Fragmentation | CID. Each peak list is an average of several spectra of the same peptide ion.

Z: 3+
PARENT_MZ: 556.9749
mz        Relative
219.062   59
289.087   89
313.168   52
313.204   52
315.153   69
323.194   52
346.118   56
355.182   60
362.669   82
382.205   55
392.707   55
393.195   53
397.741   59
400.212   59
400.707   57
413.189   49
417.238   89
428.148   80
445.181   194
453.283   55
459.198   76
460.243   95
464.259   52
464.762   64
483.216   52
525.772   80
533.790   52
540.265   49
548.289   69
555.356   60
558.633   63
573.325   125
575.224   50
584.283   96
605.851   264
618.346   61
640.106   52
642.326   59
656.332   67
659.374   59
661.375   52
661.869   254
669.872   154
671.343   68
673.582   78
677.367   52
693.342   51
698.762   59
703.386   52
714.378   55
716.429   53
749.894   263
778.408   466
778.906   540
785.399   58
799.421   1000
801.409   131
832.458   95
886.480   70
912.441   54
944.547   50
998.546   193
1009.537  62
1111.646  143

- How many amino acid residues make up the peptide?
  It has 15 residues.

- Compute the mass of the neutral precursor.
  1667.903 Da, from (m/z − 1.00728) × 3.

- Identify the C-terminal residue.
  R, that is, arginine.

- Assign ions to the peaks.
  y4 (460.243), y5 (573.325), y7 (799.421), y7^2 (400.212), y8^2 (464.259), y9 (998.546), y11^2 (605.851), y13^2 (749.894), y14^2 (778.408), b4 (459.198), b6 (671.343), int(C(+57.02)Q) (289.087), int(GC(+57.02)QV) (445.181), y7^2+i (400.707), y14^2+i (778.906)

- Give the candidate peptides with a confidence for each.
  LGC(+57.02)QVIAKPELDGIR
Probability correct: 99%
Other possibilities: none close

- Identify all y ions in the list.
  y4, y5, y7, y8, y9, y11, y13 and y14.

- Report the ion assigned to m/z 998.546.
  That's y9 at m/z 998.546, in other words the last 9 residues (AKPELDGIR), charge 1+.

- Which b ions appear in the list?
  b4 and b6.